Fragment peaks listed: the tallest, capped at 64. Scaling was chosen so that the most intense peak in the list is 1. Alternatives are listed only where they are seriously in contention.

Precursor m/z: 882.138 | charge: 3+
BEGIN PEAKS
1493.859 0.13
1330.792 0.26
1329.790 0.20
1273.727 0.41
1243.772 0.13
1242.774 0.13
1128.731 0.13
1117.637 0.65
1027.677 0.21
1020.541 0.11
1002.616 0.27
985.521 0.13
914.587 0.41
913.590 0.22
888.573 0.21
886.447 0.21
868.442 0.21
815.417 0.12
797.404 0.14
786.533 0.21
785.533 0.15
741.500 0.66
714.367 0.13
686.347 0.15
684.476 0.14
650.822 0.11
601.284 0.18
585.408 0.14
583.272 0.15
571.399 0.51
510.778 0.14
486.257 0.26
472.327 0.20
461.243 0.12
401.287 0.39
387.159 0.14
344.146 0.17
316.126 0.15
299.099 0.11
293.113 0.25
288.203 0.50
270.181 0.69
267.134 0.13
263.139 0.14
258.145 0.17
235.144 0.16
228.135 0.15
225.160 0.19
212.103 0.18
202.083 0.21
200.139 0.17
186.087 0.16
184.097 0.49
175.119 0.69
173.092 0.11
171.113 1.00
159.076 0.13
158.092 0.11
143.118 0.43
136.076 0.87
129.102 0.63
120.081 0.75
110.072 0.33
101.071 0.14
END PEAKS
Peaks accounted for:
| m/z | ion |
|---|---|
| 175.119 | y1 |
| 288.203 | y2 |
| 401.287 | y3 |
| 571.399 | y5 |
| 684.476 | y6 |
| 741.500 | y7 |
| 888.573 | y8 |
| 1002.616 | y9 |
| 1117.637 | y10 |
| 1273.727 | y12 |
| 159.076 | b2 |
| 258.145 | b3 |
| 486.257 | b4 |
| 601.284 | b5 |
| 714.367 | b6 |
| 815.417 | b7 |
| 886.447 | b8 |
| 985.521 | b9 |
| 650.822 | b12++ |
| 686.347 | b13++ |
| 158.092 | y1-NH3 |
| 583.272 | b5-H2O |
| 797.404 | b7-H2O |
| 868.442 | b8-H2O |
| 143.118 | internal AV-CO |
| 171.113 | internal AV |
| 173.092 | internal TA |
| 186.087 | internal NA |
| 202.083 | internal SN |
| 228.135 | internal AGV |
| 316.126 | internal SNN |
| 344.146 | internal K[+100.0160]D |
| 387.159 | internal SNNA |
| 120.081 | imm F |
Proposed sequence: TGVK[+100.0160]DLTAVSNNAGVDNFGLGLLLR (99%)
Modifications: succinylation on K4
Elemental formula: C115H190N32O39
Calculated mass: 2643.3868 Da
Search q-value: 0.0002

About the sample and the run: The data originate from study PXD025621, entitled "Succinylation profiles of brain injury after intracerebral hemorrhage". The sample analysed here came from Mus musculus. The study asks how lysine succinylation of brain proteins changes after intracerebral hemorrhage in mice. Hemorrhage was induced by collagenase injection into the left striatum, with saline-injected sham controls. Brain tissue was taken 3 days later for label-free quantitative succinylproteomics, with three biological replicates per group. Recorded for this sample: strain: C57BL/6; material: brain tissue; treatment: sham (saline injection); time: 3 days after surgery; extract: succinyllysine-enriched peptides. Proteins were proteolysed with trypsin. The fragmentation method was HCD, and the measurements were made on Q Exactive HF.